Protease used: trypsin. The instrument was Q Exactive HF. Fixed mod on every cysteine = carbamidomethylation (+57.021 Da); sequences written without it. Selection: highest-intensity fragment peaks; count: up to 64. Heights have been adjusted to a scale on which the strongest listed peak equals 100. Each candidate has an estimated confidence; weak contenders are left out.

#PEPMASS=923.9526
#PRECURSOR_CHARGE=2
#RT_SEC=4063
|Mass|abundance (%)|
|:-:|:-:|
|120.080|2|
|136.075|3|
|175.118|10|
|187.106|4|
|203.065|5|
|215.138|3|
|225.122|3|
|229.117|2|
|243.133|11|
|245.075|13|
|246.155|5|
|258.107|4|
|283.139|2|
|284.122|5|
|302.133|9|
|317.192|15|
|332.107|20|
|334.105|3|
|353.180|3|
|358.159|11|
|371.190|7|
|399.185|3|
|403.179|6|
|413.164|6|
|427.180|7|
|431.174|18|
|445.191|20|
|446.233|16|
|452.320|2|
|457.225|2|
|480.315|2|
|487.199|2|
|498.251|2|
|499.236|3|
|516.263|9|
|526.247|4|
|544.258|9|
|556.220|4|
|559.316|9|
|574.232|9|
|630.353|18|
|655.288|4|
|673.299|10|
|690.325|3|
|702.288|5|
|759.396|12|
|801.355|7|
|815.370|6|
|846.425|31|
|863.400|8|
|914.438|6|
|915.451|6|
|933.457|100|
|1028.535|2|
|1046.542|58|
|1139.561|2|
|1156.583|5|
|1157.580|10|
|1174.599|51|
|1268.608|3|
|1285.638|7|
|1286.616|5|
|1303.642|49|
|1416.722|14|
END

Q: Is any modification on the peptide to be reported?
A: No modification to report.

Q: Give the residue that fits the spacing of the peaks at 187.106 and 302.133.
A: The gap amounts to 115.027; the matching residue is aspartate (D) at residue mass 115.027.

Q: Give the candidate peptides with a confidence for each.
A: VSDELEQLSSEALEAAR
Confidence in the match: confident
Lower-ranked matches: none

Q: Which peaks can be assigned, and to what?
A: y1+ (175.118), y2+ (246.155), y3+ (317.192), y4+ (446.233), y5+ (559.316), y6+ (630.353), y7+ (759.396), y8+ (846.425), y9+ (933.457), y10+ (1046.542), y11+ (1174.599), y12+ (1303.642), y13+ (1416.722), b2+ (187.106), b3+ (302.133), b4+ (431.174), b5+ (544.258), b6+ (673.299), b7+ (801.355), b8+ (914.438), y10-H2O+ (1028.535), y11-H2O+ (1156.583), y11-NH3+ (1157.580), y12-H2O+ (1285.638), y12-NH3+ (1286.616), b3-H2O+ (284.122), b4-H2O+ (413.164), b5-H2O+ (526.247), b6-H2O+ (655.288), a4+ (403.179), a5+ (516.263), SD internal (203.065), EL-CO internal (215.138), EL-H2O internal (225.122), EL internal (243.133), DE internal (245.075), EQ internal (258.107), SDE internal (332.107), LEQ-H2O internal (353.180), DEL internal (358.159), LEQ internal (371.190), SDEL internal (445.191), DELE internal (487.199)

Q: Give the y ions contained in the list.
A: y1, y2, y3, y4, y5, y6, y7, y8, y9, y10, y11, y12 and y13.

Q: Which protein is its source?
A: 60S ribosomal protein L10-like (LOC116308881, A0A6P8J675, Actinia tenebrosa), residues 53 to 69.